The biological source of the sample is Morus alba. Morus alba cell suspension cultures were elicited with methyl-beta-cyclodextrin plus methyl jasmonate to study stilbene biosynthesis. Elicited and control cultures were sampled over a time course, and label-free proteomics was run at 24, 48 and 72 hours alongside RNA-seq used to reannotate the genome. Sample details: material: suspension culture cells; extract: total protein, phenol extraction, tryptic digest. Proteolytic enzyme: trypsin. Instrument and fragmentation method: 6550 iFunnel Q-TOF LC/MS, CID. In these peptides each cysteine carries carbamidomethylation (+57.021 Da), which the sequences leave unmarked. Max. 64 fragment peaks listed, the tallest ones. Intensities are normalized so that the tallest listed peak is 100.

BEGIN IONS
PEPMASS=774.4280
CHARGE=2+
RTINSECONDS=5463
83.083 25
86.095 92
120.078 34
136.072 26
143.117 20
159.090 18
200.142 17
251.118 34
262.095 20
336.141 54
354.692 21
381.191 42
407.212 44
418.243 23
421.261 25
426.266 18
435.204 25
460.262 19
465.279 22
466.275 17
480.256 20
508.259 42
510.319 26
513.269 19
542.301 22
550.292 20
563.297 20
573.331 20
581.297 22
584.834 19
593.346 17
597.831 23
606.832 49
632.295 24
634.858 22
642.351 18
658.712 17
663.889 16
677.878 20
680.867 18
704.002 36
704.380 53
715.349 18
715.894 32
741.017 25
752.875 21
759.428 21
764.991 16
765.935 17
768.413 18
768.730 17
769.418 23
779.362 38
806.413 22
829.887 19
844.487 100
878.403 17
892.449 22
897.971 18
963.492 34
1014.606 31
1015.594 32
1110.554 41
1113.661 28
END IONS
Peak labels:
  86.095 immonium L/I
  120.078 immonium F
  251.118 a2
  336.141 b3
  407.212 a4
  435.204 b4
  704.380 b7
  844.487 y8
  1014.606 y10
  1113.661 y11
Top candidate: MFGVVGIPVTSLATR
Conf.: leaning